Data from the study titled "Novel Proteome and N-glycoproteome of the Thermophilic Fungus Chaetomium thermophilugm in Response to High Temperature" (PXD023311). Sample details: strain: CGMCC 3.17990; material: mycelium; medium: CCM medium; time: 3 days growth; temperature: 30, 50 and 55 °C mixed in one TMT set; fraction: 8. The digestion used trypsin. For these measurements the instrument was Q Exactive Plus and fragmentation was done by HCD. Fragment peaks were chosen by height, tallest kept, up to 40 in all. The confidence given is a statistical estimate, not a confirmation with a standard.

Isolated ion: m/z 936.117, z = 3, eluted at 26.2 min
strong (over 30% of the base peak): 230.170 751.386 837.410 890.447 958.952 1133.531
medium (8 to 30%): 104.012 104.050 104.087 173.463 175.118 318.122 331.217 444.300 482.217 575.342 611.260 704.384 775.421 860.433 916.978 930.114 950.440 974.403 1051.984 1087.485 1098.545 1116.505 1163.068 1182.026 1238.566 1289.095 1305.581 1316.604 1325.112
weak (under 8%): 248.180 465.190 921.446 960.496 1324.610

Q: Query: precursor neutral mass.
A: M = (m/z − 1.00728) × 3 = 2805.329 Da.

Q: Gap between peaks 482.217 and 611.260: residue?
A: With a residue mass of 129.043, glutamate (E) matches the gap of 129.043.

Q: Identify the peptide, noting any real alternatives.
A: [+229.1629]-TIMEADQDGDGK[+229.1629]ISFEEFC[+57.0215]R
Chance of being right: 99%

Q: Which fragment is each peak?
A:
y1+: 175.118
y3+: 482.217
y4+: 611.260
y7+: 974.403
y8+: 1087.485
y10++: 751.386
y12++: 837.410
y14++: 958.952
y16++: 1051.984
y17++: 1116.505
y18++: 1182.026
y19++: 1238.566
b1+: 331.217
b2+: 444.300
b3+: 575.342
b4+: 704.384
b5+: 775.421
b6+: 890.447
b8+: 1133.531
b10+: 1305.581
b12++: 860.433
b13++: 916.978
b14++: 960.496
b16++: 1098.545
b17++: 1163.068
y2-NH3+: 318.122
y3-NH3+: 465.190
y14-NH3++: 950.440
p-H2O+++: 930.114
tag ion: 230.170